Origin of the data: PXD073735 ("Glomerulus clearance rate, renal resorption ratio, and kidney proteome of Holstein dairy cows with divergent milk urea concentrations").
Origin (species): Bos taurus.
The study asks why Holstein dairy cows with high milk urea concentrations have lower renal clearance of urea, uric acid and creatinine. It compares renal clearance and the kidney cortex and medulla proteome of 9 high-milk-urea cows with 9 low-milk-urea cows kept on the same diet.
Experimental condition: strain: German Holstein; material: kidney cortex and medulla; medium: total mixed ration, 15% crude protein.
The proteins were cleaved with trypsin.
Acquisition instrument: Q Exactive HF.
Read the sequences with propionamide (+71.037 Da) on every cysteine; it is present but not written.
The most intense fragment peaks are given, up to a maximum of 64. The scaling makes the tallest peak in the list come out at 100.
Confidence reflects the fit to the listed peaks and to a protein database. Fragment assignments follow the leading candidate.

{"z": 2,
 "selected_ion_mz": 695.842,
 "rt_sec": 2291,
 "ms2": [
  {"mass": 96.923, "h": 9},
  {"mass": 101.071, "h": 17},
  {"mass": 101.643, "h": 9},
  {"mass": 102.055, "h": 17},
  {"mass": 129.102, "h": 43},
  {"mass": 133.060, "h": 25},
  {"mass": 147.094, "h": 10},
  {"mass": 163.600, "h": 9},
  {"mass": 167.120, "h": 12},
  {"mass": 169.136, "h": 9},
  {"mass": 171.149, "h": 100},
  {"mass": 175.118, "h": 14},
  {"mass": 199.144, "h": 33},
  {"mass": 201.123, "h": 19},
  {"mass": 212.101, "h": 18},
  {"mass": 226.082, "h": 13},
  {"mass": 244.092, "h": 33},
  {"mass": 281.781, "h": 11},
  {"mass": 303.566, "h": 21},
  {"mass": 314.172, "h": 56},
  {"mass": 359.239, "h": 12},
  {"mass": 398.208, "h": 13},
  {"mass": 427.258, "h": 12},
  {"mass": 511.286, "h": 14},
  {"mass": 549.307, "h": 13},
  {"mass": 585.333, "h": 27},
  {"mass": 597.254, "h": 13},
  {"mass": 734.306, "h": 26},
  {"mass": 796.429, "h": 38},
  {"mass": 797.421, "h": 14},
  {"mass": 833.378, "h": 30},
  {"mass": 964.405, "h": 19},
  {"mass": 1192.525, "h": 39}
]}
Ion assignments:
597.254 y5
734.306 y6 +H
833.378 y7 +V
964.405 y8 +M
1192.525 y10 +DL
199.144 b2 +VV
314.172 b3 +D
427.258 b4 +L
171.149 a2
102.055 Imm-E
Candidate sequences:
1. VVDLMVHM[+31.9898]ASKE (confidence 0.85)
Molecular formula: C58H99N15O20S2
Monoisotopic mass: 1389.6632 Da
Explained intensity: 46%
Bonds covered: 6 of 11
Protein match: Glyceraldehyde-3-phosphate dehydrogenase (GAPDH, P10096)
Taxon: Bos taurus
Order not shown by the fragments: M8-E12